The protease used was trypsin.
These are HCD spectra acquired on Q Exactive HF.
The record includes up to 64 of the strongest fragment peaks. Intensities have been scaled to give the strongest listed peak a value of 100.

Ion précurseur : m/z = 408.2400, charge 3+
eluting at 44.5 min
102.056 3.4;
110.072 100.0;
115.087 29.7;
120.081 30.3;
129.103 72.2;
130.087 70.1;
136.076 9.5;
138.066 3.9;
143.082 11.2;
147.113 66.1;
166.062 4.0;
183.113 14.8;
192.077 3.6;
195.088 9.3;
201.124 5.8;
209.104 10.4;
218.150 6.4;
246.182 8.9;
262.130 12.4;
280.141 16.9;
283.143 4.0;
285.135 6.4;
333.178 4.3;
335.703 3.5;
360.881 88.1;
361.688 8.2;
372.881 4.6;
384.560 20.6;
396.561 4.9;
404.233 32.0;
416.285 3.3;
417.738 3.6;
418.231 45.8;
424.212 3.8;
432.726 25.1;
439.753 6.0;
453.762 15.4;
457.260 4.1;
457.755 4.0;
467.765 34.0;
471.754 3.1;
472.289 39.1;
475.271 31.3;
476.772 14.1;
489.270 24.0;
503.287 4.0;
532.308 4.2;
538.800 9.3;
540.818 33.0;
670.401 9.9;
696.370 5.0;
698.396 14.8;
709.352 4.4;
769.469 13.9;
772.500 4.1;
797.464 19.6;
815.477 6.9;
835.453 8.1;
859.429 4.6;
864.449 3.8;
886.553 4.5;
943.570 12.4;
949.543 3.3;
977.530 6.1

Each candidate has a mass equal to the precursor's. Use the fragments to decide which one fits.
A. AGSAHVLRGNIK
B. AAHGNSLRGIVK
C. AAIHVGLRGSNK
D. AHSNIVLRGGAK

B
Matched b and y ions stand at 3 for A, 15 for B, 4 for C and 6 for D.

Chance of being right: 0.99
Labelled peaks: 110.07 = H immonium, 115.09 = a2, 129.10 = y1-H2O, 130.09 = y1-NH3, 143.08 = b2, 147.11 = y1, 183.11 = int. SL-H2O, 195.09 = int. HG, 201.12 = int. SL, 209.10 = int. AH, 246.18 = y2, 262.13 = b3-H2O, 280.14 = b3, 360.88 = y10+++, 384.56 = y11+++, 416.29 = y4, 424.21 = b9-NH3++, 432.73 = b9++, 472.29 = y9++, 489.27 = b10++, 532.31 = y10-NH3++, 538.80 = b11++, 540.82 = y10++, 772.50 = y7, 864.45 = b9, 886.55 = y8, 943.57 = y9, 977.53 = b10